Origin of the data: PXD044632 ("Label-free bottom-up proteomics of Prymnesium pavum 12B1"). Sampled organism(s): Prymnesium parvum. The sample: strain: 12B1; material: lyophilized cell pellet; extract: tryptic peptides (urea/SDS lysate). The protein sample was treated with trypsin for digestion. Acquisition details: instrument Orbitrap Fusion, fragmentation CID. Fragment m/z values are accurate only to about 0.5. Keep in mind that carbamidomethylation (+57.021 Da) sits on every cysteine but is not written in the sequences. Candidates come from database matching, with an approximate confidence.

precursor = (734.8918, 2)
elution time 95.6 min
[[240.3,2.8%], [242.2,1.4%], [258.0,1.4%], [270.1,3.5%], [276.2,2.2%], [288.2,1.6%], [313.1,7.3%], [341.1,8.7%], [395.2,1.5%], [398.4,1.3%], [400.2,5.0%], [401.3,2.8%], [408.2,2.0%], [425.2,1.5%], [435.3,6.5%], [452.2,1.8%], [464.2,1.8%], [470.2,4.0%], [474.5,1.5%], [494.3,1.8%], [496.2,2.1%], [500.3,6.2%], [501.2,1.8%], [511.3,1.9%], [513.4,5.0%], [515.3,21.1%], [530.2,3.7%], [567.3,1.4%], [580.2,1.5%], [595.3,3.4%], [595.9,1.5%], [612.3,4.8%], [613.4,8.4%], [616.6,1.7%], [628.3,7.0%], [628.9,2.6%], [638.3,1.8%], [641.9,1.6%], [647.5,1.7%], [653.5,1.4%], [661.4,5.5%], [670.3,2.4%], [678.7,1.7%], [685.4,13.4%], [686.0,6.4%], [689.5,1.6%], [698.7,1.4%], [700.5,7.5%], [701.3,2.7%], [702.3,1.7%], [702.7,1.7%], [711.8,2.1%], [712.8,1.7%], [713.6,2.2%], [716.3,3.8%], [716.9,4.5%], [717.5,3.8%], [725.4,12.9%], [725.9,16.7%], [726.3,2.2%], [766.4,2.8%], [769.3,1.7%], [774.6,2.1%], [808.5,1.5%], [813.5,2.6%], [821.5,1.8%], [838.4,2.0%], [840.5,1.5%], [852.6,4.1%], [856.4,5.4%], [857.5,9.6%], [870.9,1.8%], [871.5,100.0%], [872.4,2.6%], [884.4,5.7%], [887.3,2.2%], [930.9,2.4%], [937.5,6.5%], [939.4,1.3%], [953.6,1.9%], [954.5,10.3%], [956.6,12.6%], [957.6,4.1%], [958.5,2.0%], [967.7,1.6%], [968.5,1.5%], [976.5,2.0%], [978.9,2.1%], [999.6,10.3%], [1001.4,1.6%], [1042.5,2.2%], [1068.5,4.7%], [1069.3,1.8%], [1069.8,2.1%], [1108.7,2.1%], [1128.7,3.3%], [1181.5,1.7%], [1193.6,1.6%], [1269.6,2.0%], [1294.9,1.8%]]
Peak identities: y4 at 530.2, y5 +M at 661.4, y6 +L at 774.6, y7 +P at 871.5, y8 +K at 999.6, y8++ at 500.3, y9 +E at 1128.7, y11++ +GA at 628.9, b3 +[-17.0265]-QTG at 270.1, b4 +A at 341.1, b5 +E at 470.2, b10 at 1068.5, y4-NH3 at 513.4, a4 at 313.1, p-H2O++ at 725.9, y7 iso1 at 872.4, b10 iso1 at 1069.3
Best candidate: [-17.0265]-QTGAEKPLMEILR
P(correct): 99%
Chemical formula: C64H109N17O20S | Theoretical neutral mass: 1467.7756 Da | Precursor error: -4.4 ppm | Share of listed intensity explained: 40% | Backbone bonds with an ion: 9 of 12 | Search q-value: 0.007